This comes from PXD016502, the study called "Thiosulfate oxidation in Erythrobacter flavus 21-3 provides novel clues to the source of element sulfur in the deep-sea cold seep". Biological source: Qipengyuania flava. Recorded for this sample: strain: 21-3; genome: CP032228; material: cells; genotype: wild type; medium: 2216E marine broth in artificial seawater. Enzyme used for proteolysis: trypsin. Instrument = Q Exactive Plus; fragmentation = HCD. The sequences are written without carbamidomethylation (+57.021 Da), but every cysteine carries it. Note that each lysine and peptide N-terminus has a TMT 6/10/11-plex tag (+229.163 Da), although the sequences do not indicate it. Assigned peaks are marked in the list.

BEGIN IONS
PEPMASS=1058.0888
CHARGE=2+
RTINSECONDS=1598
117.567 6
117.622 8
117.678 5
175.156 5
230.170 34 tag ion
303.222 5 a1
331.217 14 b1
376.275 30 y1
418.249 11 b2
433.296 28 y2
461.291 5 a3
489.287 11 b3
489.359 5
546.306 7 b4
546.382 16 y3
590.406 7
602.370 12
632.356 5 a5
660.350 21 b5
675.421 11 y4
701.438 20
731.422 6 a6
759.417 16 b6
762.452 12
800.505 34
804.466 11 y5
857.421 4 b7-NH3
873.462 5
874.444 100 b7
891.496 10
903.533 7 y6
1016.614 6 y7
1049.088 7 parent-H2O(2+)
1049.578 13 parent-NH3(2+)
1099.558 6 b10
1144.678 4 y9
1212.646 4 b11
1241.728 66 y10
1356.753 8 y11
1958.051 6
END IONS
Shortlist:
1. TSAGNVDPGALVEEIGK - 99%
Molecular formula: C86[13C]8H157N21[15N]2O31; Precursor error: +0.3 ppm; Matched intensity: 77%; Backbone bonds with an ion: 15 of 16; Observed mass: 2114.163 Da; Order taken from the database: G9-A10